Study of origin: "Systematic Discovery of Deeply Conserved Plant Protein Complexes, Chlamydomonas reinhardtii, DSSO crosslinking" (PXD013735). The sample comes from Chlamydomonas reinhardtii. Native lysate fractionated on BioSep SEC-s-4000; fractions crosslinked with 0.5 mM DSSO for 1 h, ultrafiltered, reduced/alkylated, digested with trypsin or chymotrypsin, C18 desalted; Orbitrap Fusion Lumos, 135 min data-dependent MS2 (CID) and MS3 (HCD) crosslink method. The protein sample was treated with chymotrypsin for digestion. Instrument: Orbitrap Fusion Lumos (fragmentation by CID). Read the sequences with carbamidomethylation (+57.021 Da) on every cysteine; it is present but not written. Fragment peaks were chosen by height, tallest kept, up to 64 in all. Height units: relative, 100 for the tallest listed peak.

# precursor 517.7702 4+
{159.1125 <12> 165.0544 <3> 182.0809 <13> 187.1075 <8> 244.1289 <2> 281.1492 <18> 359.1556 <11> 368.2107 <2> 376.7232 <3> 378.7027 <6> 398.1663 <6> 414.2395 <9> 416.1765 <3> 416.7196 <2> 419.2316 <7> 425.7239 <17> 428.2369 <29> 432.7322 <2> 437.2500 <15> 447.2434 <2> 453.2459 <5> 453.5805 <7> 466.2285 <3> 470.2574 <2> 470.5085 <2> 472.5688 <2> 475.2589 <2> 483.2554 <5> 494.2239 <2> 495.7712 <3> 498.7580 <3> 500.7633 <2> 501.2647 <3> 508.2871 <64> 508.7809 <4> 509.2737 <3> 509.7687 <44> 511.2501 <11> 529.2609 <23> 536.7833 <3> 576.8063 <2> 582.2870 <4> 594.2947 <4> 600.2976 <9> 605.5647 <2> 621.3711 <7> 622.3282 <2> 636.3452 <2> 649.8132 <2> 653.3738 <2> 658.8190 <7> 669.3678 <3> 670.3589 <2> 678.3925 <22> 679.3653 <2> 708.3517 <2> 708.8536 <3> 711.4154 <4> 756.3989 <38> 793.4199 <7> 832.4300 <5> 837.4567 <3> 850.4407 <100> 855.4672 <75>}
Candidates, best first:
#1 KRPAAEVEDAKTM[Oxidation]IAVHW (prob. 0.75)
#2 other (prob. 0.25)
Observed mass: 2067.052 Da
Peak labels:
368.21: b7-NH3 2+
376.72: b7 2+
432.73: b8-NH3 2+
472.57: y12 3+
498.76: b9 2+
501.26: y8 2+
536.78: y9 2+
594.29: y10 2+
636.35: b6-NH3
649.81: y11-H2O 2+
653.37: b6
658.82: y11 2+
708.35: y12 2+
708.85: y12 2+ 13C